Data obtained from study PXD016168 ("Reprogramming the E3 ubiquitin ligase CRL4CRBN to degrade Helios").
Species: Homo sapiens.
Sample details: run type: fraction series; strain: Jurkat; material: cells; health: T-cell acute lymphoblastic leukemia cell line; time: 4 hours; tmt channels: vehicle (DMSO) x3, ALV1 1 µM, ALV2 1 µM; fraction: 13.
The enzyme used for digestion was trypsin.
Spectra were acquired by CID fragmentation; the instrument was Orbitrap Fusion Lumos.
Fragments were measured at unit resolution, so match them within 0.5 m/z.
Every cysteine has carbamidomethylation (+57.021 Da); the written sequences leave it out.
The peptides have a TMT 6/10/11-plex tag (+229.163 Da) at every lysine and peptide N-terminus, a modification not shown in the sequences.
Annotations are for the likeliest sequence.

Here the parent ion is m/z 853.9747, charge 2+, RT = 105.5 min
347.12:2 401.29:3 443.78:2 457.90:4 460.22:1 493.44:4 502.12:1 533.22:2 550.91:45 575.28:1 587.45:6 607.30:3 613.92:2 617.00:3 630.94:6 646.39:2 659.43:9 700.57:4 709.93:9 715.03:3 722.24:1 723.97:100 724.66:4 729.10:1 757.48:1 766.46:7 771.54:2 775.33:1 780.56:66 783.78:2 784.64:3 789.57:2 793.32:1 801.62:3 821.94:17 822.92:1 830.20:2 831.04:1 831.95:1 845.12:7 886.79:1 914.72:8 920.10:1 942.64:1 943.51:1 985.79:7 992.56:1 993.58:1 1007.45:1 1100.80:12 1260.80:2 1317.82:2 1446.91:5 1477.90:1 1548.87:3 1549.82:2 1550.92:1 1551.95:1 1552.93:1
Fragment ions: 607.30: y5; 587.45: b1; 700.57: b2; 801.62: b3; 914.72: b4; 985.79: b5; 493.44: b5^2+; 1100.80: b6; 550.91: b6^2+; 1260.80: b7; 630.94: b7^2+; 1317.82: b8; 659.43: b8^2+; 1446.91: b9; 723.97: b9^2+; 780.56: b10^2+; 784.64: b3-17; 845.12: parent-18^2+
Potential peptides:
#1 KITIADCGQ[+0.9840]LE 99%
Modifications: deamidation on Q9 | Chemical formula: C68[13C]8H129N15[15N]2O24S | Intensity explained: 75% | Bond coverage: 10 of 10 | Protein: Peptidyl-prolyl cis-trans isomerase A (PPIA, P62937) | Observed mass: 1705.935 Da | Order taken from the database: none